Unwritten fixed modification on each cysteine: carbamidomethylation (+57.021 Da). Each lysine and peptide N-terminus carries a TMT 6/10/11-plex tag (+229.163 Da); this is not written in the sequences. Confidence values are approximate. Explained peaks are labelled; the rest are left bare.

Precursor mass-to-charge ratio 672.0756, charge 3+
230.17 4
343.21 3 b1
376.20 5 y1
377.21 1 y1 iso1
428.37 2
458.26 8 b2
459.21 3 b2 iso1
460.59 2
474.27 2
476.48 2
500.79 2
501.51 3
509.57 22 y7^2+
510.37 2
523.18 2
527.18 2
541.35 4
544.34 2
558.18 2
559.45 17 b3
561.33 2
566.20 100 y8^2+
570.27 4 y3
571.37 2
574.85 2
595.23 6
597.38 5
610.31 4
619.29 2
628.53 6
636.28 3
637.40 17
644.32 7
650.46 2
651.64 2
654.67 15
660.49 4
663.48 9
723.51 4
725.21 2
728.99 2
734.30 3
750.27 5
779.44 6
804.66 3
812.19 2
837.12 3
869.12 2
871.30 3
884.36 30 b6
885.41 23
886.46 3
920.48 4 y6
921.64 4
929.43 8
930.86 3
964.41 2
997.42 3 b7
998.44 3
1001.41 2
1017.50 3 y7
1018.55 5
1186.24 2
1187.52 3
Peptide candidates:
1. LDTIPDIPPPRPPK [0.99]
Elemental formula: C88[13C]8H158N20[15N]2O24
Calculated mass: 2013.2028 Da
Mass error: +1.1 ppm
Intensity explained: 49%
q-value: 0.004
From protein: GRB2-associated-binding protein 1 (GAB1, Q13480)
Residues: 334-347
Precursor neutral mass: 2013.205 Da

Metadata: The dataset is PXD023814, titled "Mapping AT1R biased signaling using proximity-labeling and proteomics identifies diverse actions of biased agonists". The sample comes from Homo sapiens. Sample details: material: cells (streptavidin-enriched proximity-labeled proteins); genotype: doxycycline-inducible AT1R-APEX overexpression; extract: biotin-streptavidin enrichment; method: TMT multiplexed labeling, Orbitrap. The peptides result from digestion with trypsin. Spectra were acquired by CID fragmentation. The fragment scans are low resolution (about ±0.5 m/z).